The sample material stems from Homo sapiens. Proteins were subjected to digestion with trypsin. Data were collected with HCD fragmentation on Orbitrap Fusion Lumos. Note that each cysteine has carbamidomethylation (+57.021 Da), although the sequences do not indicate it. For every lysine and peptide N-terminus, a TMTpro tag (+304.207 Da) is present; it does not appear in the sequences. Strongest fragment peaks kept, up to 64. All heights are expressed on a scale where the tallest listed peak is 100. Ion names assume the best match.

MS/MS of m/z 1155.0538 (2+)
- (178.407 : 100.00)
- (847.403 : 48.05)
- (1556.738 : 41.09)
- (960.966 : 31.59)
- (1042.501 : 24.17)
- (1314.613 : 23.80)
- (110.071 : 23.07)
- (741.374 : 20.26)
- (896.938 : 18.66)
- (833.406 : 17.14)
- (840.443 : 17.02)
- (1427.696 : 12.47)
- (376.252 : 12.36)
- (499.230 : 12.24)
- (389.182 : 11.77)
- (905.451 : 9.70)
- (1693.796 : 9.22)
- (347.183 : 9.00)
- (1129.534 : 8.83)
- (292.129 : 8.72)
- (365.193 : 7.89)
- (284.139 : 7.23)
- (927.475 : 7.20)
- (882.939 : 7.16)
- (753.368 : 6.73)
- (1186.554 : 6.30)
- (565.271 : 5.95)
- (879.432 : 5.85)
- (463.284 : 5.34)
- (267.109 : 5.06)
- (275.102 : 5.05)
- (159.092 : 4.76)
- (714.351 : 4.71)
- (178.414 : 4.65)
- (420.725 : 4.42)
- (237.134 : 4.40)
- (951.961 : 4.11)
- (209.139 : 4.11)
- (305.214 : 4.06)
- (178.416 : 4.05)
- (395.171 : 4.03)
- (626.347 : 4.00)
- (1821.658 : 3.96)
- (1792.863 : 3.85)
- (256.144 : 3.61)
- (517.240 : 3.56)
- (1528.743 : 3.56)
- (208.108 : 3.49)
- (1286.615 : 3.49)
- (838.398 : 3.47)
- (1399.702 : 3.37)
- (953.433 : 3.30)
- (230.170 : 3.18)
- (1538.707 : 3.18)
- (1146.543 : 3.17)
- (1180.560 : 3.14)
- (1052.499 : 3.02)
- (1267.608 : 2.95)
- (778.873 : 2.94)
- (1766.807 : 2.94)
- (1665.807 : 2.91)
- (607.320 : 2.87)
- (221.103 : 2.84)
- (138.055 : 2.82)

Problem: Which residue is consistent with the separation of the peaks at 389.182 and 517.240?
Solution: The residue mass of glutamine (Q) is 128.059, which matches the gap of 128.058.

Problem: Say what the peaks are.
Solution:
y2 +WS: 292.129
y3 +P: 389.182
y4 +Q: 517.240
y6 +HV: 753.368
y11: 1267.608
b1 +A: 376.252
b2 +S: 463.284
b3 +Y: 626.347
b4 +D: 741.374
b5 +V: 840.443
b6 +S: 927.475
b7 +D: 1042.501
b8 +S: 1129.534
b9 +G: 1186.554
b10 +Q: 1314.613
b11 +L: 1427.696
b12 +E: 1556.738
b13 +H: 1693.796
b13^2+: 847.403
b14 +V: 1792.863
b14^2+: 896.938
b15^2+ +Q: 960.966
y4-H2O: 499.230
b13-H2O^2+: 838.398
b15-H2O^2+: 951.961
a10: 1286.615
a11: 1399.702
a12: 1528.743
a13: 1665.807
precursor-NH3^2+: 1146.543
internal HV-CO: 209.139
internal HV: 237.134
internal PW-CO: 256.144
internal EH: 267.109
internal PW: 284.139
internal HVQ: 365.193
H immonium: 110.071
W immonium: 159.092
cleaved tag: 305.214

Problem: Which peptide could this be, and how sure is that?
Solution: ASYDVSDSGQLEHVQPWS
Assignment confidence: 0.99